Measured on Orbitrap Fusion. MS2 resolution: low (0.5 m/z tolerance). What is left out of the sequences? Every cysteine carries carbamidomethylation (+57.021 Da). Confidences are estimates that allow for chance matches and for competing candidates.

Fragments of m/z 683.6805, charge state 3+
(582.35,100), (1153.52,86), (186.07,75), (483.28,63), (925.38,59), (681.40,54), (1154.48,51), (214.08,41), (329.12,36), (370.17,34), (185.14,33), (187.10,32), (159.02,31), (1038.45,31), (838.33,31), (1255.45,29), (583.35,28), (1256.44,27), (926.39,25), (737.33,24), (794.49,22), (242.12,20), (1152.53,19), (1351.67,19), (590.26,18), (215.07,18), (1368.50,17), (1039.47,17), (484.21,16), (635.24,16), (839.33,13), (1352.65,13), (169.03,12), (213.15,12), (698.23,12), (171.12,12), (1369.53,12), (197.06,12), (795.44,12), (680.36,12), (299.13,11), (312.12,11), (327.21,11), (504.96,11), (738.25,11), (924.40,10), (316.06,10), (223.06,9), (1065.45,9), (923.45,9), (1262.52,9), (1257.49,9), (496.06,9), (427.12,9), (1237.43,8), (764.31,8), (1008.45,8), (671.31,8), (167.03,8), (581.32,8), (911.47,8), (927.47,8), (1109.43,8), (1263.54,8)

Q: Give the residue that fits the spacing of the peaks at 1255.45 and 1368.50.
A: Gap 113.05: leucine or isoleucine (L/I), residue mass 113.08.

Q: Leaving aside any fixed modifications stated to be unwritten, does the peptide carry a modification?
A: Yes - a heavy SILAC label on R18.

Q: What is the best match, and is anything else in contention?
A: GTWESHPETTELVVLQGR[+10.0083]
Assignment confidence: near certain

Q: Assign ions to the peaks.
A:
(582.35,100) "y5", (1153.52,86) "none", (186.07,75) "y3++", (483.28,63) "y4", (925.38,59) "none", (681.40,54) "y6", (1154.48,51) "none", (214.08,41) "none", (329.12,36) "none", (370.17,34) "y3", (185.14,33) "y1", (187.10,32) "none", (159.02,31) "none", (1038.45,31) "none", (838.33,31) "none", (1255.45,29) "b11", (583.35,28) "y5 isotope", (1256.44,27) "b11 isotope", (926.39,25) "none", (737.33,24) "none", (794.49,22) "y7", (242.12,20) "y2", (1152.53,19) "none", (1351.67,19) "y12", (590.26,18) "none", (215.07,18) "none", (1368.50,17) "b12", (1039.47,17) "none", (484.21,16) "y4 isotope", (635.24,16) "none", (839.33,13) "none", (1352.65,13) "y12 isotope", (169.03,12) "none", (213.15,12) "none", (698.23,12) "b6", (171.12,12) "none", (1369.53,12) "b12 isotope", (197.06,12) "none", (795.44,12) "y7 isotope", (680.36,12) "none", (299.13,11) "none", (312.12,11) "none", (327.21,11) "b3-H2O", (504.96,11) "none", (738.25,11) "none", (924.40,10) "b8", (316.06,10) "none", (223.06,9) "none", (1065.45,9) "none", (923.45,9) "y8", (1262.52,9) "none", (1257.49,9) "none", (496.06,9) "none", (427.12,9) "none", (1237.43,8) "none", (764.31,8) "none", (1008.45,8) "none", (671.31,8) "none", (167.03,8) "y1-H2O", (581.32,8) "none", (911.47,8) "none", (927.47,8) "none", (1109.43,8) "b10-NH3", (1263.54,8) "none"

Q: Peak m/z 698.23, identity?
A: The peak at m/z 698.23 belongs to b6, i.e. the first 6 residues (GTWESH), charge 1+.